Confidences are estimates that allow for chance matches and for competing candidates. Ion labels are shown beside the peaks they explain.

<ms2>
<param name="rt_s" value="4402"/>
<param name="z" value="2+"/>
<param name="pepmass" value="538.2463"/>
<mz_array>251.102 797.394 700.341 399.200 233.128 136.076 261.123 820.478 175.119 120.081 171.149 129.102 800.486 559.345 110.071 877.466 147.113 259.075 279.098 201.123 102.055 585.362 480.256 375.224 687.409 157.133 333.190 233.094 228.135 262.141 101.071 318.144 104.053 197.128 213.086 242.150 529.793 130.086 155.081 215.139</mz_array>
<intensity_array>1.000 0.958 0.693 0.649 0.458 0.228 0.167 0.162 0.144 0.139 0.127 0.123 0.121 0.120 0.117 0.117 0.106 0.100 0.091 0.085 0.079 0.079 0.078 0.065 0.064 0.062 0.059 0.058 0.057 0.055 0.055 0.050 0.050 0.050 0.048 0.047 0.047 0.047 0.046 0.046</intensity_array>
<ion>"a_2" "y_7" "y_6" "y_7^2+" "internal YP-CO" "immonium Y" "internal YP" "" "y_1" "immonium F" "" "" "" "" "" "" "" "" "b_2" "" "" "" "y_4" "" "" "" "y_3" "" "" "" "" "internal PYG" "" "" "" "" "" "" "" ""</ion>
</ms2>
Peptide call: DYPYGFASR 99%
PTMs: none | Monoisotopic mass: 1074.4771 Da | Intensity explained: 69% | Backbone bonds with an ion: 5 of 8 | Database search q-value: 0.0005

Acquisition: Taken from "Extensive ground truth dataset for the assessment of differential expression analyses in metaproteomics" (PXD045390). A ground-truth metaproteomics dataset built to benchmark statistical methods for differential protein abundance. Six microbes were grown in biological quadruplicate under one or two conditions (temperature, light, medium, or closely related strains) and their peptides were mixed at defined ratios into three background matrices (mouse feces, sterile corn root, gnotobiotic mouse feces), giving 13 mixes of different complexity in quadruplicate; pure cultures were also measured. Digestion of the proteins employed trypsin. Instrument: Orbitrap Exploris 480 (fragmentation by HCD).